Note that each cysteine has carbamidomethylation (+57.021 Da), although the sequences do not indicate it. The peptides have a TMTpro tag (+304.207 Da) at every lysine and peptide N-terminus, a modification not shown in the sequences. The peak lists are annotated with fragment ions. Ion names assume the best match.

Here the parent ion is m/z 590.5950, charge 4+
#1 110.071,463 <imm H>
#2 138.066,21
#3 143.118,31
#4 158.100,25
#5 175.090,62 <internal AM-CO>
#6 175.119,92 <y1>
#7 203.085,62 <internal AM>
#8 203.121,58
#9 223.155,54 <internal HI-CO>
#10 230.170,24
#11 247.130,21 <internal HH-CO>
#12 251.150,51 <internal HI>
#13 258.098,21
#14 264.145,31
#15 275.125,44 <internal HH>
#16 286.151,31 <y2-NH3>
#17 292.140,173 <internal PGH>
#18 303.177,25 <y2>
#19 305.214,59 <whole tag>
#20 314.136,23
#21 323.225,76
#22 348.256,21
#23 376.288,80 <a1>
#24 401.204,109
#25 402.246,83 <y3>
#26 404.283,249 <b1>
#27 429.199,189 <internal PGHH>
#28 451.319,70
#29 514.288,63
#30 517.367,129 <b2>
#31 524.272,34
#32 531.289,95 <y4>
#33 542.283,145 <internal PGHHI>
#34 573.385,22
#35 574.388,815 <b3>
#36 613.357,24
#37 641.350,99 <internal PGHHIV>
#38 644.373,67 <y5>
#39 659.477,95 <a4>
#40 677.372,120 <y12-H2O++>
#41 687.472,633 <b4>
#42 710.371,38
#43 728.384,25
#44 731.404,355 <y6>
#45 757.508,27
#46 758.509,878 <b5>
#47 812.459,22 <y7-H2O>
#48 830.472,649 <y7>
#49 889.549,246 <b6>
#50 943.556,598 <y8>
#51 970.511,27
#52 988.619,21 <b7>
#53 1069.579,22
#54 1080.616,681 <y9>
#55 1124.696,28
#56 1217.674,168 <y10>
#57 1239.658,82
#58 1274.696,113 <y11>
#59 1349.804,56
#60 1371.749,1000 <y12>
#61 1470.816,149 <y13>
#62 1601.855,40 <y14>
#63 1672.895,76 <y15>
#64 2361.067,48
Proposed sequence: VLGLAMVPGHHIVSIEVQR (confidence 99%)
Modifications: only the fixed ones
Elemental formula: C100[13C]7H180N28[15N]2O27S
Monoisotopic mass: 2358.3530 Da
Precursor mass error: -0.9 ppm
Matched intensity: 90%
Bonds covered: 18 of 18
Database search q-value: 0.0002
Neutral mass: 2358.351 Da
Residues the ladder does not order: none

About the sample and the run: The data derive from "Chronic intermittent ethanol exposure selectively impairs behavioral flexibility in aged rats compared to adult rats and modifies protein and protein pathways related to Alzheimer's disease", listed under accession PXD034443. The sample derives from Rattus norvegicus. Experimental condition: material: hippocampus; time: aged (70 weeks old at start); tmt mix: ethanol gavage and water gavage rats; fraction: 20. The protein sample was treated with trypsin for digestion. MS/MS acquired on Q Exactive HF.